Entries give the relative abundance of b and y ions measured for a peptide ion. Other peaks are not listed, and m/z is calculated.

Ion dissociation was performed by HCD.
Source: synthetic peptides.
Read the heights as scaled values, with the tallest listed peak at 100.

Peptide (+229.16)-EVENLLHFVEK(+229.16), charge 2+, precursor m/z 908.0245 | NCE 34
359.21 44 b1
376.28 66 y1
458.28 26 b2
505.32 53 y2
532.80 11 b7(2+)
587.32 32 b3
604.39 50 y3
606.33 5 b8(2+)
701.37 39 b4
720.39 6 b10(2+)
728.92 13 y10(2+)
751.46 77 y4
814.45 74 b5
888.51 100 y5
927.53 84 b6
1001.60 40 y6
1064.59 47 b7
1114.68 10 y7
1211.66 18 b8
1228.73 20 y8
1310.73 19 b9
1357.77 9 y9
1439.77 19 b10
1456.84 16 y10

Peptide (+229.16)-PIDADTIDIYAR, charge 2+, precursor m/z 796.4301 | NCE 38
175.12 61 y1
246.16 9 y2
327.22 3 b1
409.22 10 y3
440.31 17 b2
522.30 100 y4
555.33 50 b3
626.37 5 b4
637.33 5 y5
741.40 25 b5
750.41 2 y6
842.45 12 b6
851.46 25 y7
955.53 3 b7
966.49 3 y8
1037.53 19 y9
1070.56 27 b8
1152.55 5 y10
1183.64 4 b9
1265.64 2 y11
1346.70 1 b10

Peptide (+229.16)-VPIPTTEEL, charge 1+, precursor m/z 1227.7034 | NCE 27
329.24 61 b1
426.29 7 b2
491.23 1 y4
539.38 100 b3
636.43 1 b4
689.34 77 y6
737.48 10 b5
802.42 2 y7
838.52 7 b6
899.47 80 y8
967.57 11 b7
1096.61 13 b8

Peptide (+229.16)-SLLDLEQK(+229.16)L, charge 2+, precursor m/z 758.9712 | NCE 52
317.20 100 b1
430.29 40 b2
489.36 7 y2
543.37 12 b3
617.42 3 y3
658.40 60 b4
746.46 3 y4
771.48 4 b5
859.55 1 y5
900.52 3 b6

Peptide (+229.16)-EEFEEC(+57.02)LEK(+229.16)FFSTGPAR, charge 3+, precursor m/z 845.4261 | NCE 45
175.12 88 y1
246.16 4 y2
343.21 14 y3
359.21 74 b1
400.23 34 y4
488.26 100 b2
501.28 21 y5
588.31 28 y6
620.36 10 y9(2+)
635.32 56 b3
735.38 31 y7
764.37 71 b4
826.92 14 b9(2+)
882.45 29 y8
893.41 65 b5
900.45 9 b10(2+)
1053.44 44 b6
1096.53 3 b14(2+)
1166.52 18 b7
1239.70 9 y9
1295.57 22 b8
1368.75 5 y10

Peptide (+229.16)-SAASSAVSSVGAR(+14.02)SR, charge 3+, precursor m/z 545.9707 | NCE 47
175.12 35 y1
262.15 13 y2
280.67 4 y5(2+)
317.20 22 b1
330.20 6 y6(2+)
373.72 9 y7(2+)
388.24 43 b2
417.23 9 y8(2+)
432.27 2 y3
459.28 40 b3
466.77 7 y9(2+)
502.29 4 y10(2+)
503.30 3 y4
545.80 4 y11(2+)
546.31 71 b4
560.33 14 y5
589.32 5 y12(2+)
624.84 5 y13(2+)
633.34 100 b5
659.39 4 y6
660.35 9 y14(2+)
704.38 77 b6
731.40 3 b14(2+)
746.43 7 y7
803.45 15 b7
833.46 18 y8
890.48 6 b8
932.53 4 y9
1003.56 3 y10
1090.60 2 y11
1177.63 3 y12

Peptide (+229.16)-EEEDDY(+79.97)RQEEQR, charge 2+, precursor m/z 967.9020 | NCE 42
175.12 73 y1
303.18 81 y2
359.21 71 b1
432.22 27 y3
488.26 54 b2
561.26 11 y4
617.30 27 b3
689.32 31 y5
732.32 80 b4
847.35 100 b5

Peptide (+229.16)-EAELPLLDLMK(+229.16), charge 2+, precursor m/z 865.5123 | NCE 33
359.21 32 b1
376.28 43 y1
430.25 11 b2
507.32 12 y2
559.29 100 b3
620.40 56 y3
672.38 84 b4
735.43 11 y4
848.51 9 y5
882.51 28 b6
995.60 25 b7
1058.65 82 y7
1110.62 40 b8
1171.73 10 y8
1223.71 12 b9

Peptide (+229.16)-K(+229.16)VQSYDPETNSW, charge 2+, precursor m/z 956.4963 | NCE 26
205.10 3 y1
292.13 7 y2
406.17 2 y3
507.22 3 y4
587.43 8 b1
590.34 100 b6(2+)
638.87 2 b7(2+)
686.50 7 b2
703.39 22 b8(2+)
733.32 36 y6
753.91 17 b9(2+)
810.94 34 b10(2+)
814.56 8 b3
848.34 3 y7
854.45 37 b11(2+)
901.59 5 b4
1064.65 10 b5
1179.68 74 b6
1405.77 12 b8
1506.82 4 b9
1620.86 2 b10

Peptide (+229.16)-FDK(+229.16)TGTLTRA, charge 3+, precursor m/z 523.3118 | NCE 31
246.16 2 y2
347.20 3 y3
377.24 8 b1
425.27 13 b3(2+)
460.29 4 y4
475.79 10 b4(2+)
492.27 45 b2
504.30 21 b5(2+)
538.83 100 y8(2+)
554.82 38 b6(2+)
561.34 3 y5
596.35 19 y9(2+)
611.37 45 b7(2+)
618.36 6 y6
661.89 22 b8(2+)
719.40 9 y7

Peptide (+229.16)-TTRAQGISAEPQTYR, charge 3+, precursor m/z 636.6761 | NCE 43
175.12 76 y1
294.69 13 b3(2+)
330.21 2 b4(2+)
331.22 12 b1
332.67 9 y5(2+)
338.18 11 y2
394.23 4 b5(2+)
422.75 13 b6(2+)
432.27 8 b2
439.23 11 y3
479.29 9 b7(2+)
522.80 33 b8(2+)
558.32 35 b9(2+)
567.29 8 y4
622.84 100 b10(2+)
659.40 7 b4
664.34 89 y5
671.37 11 b11(2+)
735.40 11 b12(2+)
787.46 2 b5
789.41 3 y14(2+)
793.38 10 y6
864.42 13 y7
867.45 6 b14(2+)
951.45 30 y8
957.57 2 b7
1064.54 3 y9
1115.64 3 b9
1121.56 10 y10
1244.68 5 b10
1249.62 2 y11
1320.65 3 y12

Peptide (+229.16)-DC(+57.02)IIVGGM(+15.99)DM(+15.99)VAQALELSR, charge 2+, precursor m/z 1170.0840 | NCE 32
175.12 21 y1
262.15 11 y2
345.20 37 b1
375.24 21 y3
504.28 11 y4
505.23 37 b2
617.36 11 y5
618.31 68 b3
688.40 11 y6
731.40 100 b4
816.46 11 y7
830.46 95 b5
887.49 37 b6
944.51 11 b7
986.56 5 y9
1133.60 11 y10
1206.57 11 b9
1509.70 11 y14

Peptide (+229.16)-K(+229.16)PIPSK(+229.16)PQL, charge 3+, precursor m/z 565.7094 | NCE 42
132.10 1 y1
260.16 13 y2
294.22 100 b1(2+)
342.74 50 b2(2+)
357.21 56 y3
399.29 84 b3(2+)
447.81 2 b4(2+)
449.78 8 y6(2+)
491.33 11 b5(2+)
587.43 62 b1
669.96 7 b6(2+)
684.48 6 b2
714.47 13 y4
797.56 17 b3
801.50 9 y5
898.56 65 y6
981.65 3 b5
1011.64 3 y7
1108.69 17 y8